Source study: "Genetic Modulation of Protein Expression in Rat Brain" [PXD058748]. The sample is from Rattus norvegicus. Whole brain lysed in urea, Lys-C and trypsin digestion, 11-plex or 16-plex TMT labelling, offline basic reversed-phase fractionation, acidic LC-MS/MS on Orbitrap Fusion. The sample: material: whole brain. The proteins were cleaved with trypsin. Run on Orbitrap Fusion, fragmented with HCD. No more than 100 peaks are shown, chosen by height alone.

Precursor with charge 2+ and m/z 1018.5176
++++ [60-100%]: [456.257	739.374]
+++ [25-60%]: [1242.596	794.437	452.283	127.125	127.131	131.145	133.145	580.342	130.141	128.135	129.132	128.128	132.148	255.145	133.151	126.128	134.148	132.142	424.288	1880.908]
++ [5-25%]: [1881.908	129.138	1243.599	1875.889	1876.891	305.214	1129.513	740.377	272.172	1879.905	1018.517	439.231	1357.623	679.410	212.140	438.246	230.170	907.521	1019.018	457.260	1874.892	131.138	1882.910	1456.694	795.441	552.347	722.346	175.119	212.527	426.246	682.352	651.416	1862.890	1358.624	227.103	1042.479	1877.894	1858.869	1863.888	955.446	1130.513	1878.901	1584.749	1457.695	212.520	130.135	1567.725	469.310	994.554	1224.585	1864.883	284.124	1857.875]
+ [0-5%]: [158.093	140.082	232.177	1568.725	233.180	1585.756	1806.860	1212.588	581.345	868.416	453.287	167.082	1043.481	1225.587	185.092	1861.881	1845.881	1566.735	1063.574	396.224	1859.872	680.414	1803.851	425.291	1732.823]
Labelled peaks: 126.128 (tag reporter); 127.125 (tag reporter); 127.131 (tag reporter); 128.128 (tag reporter); 128.135 (tag reporter); 129.132 (tag reporter); 129.138 (tag reporter); 130.135 (tag reporter); 130.141 (tag reporter); 131.138 (tag reporter); 131.145 (tag reporter); 132.142 (tag reporter); 132.148 (tag reporter); 133.145 (tag reporter); 133.151 (tag reporter); 134.148 (tag reporter); 158.093 (y1-NH3); 167.082 (internal PS-H2O); 175.119 (y1); 185.092 (internal PS); 227.103 (internal PE); 255.145 (y2-NH3); 272.172 (y2); 284.124 (internal EGP); 305.214 (tag ion); 424.288 (a1); 425.291 (a1 13C); 438.246 (y4-H2O); 439.231 (y4-NH3); 452.283 (b1); 453.287 (b1 13C); 456.257 (y4); 457.260 (y4 13C); 552.347 (a2); 580.342 (b2); 581.345 (b2 13C); 651.416 (a3); 679.410 (b3); 680.414 (b3 13C); 682.352 (y6); 722.346 (y7-NH3); 739.374 (y7); 740.377 (y7 13C); 794.437 (b4); 795.441 (b4 13C); 868.416 (y8); 907.521 (b5); 955.446 (y9); 994.554 (b6); 1018.517 (p++); 1019.018 (p++ 13C); 1042.479 (y10); 1043.481 (y10 13C); 1063.574 (b7-H2O); 1129.513 (y11); 1130.513 (y11 13C); 1224.585 (y12-H2O); 1225.587 (y12-H2O 13C); 1242.596 (y12); 1243.599 (y12 13C); 1357.623 (y13); 1358.624 (y13 13C); 1456.694 (y14); 1457.695 (y14 13C); 1566.735 (y15-H2O); 1567.725 (y15-NH3); 1568.725 (y15-NH3 13C); 1584.749 (y15); 1585.756 (y15 13C)
Best candidate: (tmtpro)-FQVDISSSEGPEPSPR
Reliability: 99%
Modified residues: a TMTpro tag on the N-terminus
Formula: C82[13C]7H139N21[15N]2O31
Monoisotopic mass: 2035.0183 Da
Matched intensity: 84%
Bonds covered: 13 of 15
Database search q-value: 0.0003
Protein's organism: Rattus norvegicus
Precursor neutral mass: 2035.021 Da